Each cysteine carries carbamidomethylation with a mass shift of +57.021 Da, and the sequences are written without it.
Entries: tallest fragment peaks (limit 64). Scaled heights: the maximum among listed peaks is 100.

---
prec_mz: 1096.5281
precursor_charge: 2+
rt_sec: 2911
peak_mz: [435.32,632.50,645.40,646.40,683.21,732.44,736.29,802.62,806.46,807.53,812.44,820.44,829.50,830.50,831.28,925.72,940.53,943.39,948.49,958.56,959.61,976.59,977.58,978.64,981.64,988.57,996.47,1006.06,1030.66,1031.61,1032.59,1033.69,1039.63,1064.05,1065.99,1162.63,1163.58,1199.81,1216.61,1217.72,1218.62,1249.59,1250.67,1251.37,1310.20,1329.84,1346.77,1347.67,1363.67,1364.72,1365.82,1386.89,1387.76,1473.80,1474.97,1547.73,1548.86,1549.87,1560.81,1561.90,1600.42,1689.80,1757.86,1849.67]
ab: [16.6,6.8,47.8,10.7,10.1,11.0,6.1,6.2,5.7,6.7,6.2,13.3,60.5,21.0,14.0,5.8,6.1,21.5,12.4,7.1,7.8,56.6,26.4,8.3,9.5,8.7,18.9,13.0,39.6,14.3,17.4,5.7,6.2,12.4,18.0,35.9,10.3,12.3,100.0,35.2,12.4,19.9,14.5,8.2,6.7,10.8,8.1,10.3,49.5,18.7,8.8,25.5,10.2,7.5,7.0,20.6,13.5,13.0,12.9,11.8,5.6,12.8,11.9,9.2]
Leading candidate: KTICESSGIWSNPSPICQK (near certain)
Formula: C93H150N26O31S2 | Precursor error: +0.7 ppm | Order not shown by the fragments: T2-C4, P15-I16, C17-K19
Matched peaks: 435.32 y3 | 632.50 b5 | 645.40 y5 | 646.40 y5 isotope | 732.44 y6 | 806.46 b7 | 812.44 y7-NH3 | 829.50 y7 | 830.50 y7 isotope | 943.39 y8 | 958.56 b9-H2O | 976.59 b9 | 977.58 b9 isotope | 1030.66 y9 | 1031.61 y9 isotope | 1032.59 y18++ | 1162.63 b10 | 1163.58 b10 isotope | 1216.61 y10 | 1217.72 y10 isotope | 1249.59 b11 | 1250.67 b11 isotope | 1329.84 y11 | 1363.67 b12 | 1364.72 b12 isotope | 1386.89 y12 | 1387.76 y12 isotope | 1473.80 y13 | 1474.97 y13 isotope | 1547.73 b14 | 1548.86 b14 isotope | 1560.81 y14 | 1561.90 y14 isotope | 1689.80 y15 | 1757.86 b16

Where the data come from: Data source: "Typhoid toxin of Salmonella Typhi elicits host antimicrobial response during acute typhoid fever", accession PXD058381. This one is from Homo sapiens. Experimental condition: material: blood plasma, immunodepleted of 14 abundant proteins. Cleaved with trypsin. Spectra were acquired by CID fragmentation; the instrument was LTQ Orbitrap Elite. Fragment tolerance: 0.5 m/z.